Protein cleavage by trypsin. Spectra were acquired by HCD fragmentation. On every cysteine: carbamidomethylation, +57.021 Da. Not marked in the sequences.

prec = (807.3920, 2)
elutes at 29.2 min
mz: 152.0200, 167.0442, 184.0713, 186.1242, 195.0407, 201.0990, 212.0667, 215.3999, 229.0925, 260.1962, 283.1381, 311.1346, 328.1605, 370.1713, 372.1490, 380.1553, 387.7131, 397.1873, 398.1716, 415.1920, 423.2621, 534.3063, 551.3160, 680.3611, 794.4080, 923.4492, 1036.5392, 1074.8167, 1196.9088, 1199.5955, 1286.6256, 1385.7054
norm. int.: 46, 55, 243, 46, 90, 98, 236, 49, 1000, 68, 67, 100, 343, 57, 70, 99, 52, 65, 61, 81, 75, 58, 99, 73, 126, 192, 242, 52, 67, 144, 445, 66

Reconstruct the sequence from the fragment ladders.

Taking the precursor at m/z 807.3920 with its charge of 2+, we get a neutral mass of 1612.769 Da.

y-ion series, C-terminus onward, starting at 19.018 (water plus a proton):
y2 260.1962: +241.1784 = possibly K + L/I
y3 423.2621: +163.0659 = Y
y4 551.3160: +128.0539 = Q
y5 680.3611: +129.0451 = E
y6 794.4080: +114.0469 = N
y7 923.4492: +129.0412 = E
y8 1036.5392: +113.0900 = L/I
y9 1199.5955: +163.0563 = Y
y10 1286.6256: +87.0301 = S
y11 1385.7054: +99.0798 = V
Whole peptide (MH+) minus the last y ion: 228.07 = maybe N + N

b ions, from the N-terminus, starting at a proton (1.007):
b2 229.0925: +228.0852 = possibly M + P, or N + N
b3 328.1605: +99.0680 = V
b4 415.1920: +87.0315 = S

That gives [228.0852]VSYLENEQY[241.1784]; these steps do not settle the rest. L = Leu or Ile.

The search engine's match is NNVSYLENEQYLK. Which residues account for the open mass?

NN accounts for the 228.0852 gap (calc. 228.086).
LK accounts for the 241.1784 gap (calc. 241.179).
The whole peptide comes to 1612.773 Da, against 1612.769 measured.

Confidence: almost certain
Matched peaks: {"260.1962": "y_2", "423.2621": "y_3", "551.3160": "y_4", "680.3611": "y_5", "794.4080": "y_6", "923.4492": "y_7", "1036.5392": "y_8", "1199.5955": "y_9", "1286.6256": "y_10", "1385.7054": "y_11", "229.0925": "b_2", "328.1605": "b_3", "415.1920": "b_4", "212.0667": "b_2-17", "311.1346": "b_3-17", "397.1873": "b_4-18", "398.1716": "b_4-17", "201.0990": "a_2", "372.1490": "int. NEQ"}